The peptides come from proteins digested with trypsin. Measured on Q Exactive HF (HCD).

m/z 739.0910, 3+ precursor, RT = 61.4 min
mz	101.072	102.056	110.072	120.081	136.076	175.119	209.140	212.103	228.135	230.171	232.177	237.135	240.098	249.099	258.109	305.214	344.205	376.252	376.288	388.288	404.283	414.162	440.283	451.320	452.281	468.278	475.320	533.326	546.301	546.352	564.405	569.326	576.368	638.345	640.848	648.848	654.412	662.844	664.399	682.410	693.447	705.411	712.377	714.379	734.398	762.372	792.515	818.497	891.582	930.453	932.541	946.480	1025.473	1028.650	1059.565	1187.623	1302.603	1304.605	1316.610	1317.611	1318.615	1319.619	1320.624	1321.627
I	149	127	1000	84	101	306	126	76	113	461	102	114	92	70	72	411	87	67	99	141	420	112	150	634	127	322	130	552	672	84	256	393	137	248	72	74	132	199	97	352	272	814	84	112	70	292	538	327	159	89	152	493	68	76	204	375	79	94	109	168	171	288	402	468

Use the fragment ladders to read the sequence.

The precursor has m/z 739.0910 and charge 3+, which gives a neutral mass of 2214.251 Da.

The y ions, taken from the C-terminus, build up from water plus a proton (19.018):
y1 451.320: +432.302 = K(+304.21)
y2 564.405: +113.085 = L/I
y3 693.447: +129.042 = E
y4 792.515: +99.068 = V
y5 891.582: +99.067 = V
y6 1028.650: +137.068 = H
Gap between the last y ion and the whole peptide (MH+): 1186.61 = an unread stretch

b ions: N-terminus first, starting mass one proton (1.007):
b1 404.283: +403.276 = V with the terminal +304.21
b2 533.326: +129.043 = E
b 946.480: +413.154 = an unread stretch
b 1059.565: +113.085 = L/I
b 1187.623: +128.058 = Q

Reading, N- to C-terminus: [TMTpro]-VE[413.154 Da]LQHVVELK[TMTpro] (unresolved stretches are given as masses). Read L as L or I.

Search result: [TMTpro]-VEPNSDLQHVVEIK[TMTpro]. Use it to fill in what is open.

PNSD weighs 413.155, for the gap of 413.154.
Total: 2214.251 Da calculated, 2214.251 Da from the precursor.

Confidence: 0.99
Ion assignments: imm. Q 101.072, imm. E 102.056, imm. H 110.072, whole tag 305.214, a1 376.288, b1 404.283, internal PNSD 414.162, y1 451.320, b2 533.326, y2 564.405, b9^2 662.844, y3 693.447, b10^2 712.377, y4 792.515, y5 891.582, b6 946.480, y6 1028.650, b7 1059.565, b8 1187.623
Apparently also in the isolation window: [TMTpro]-FFDTDSGNIR [z=2] - y1 175.119, y5 546.301, b3 714.379, y7 762.372, b5 930.453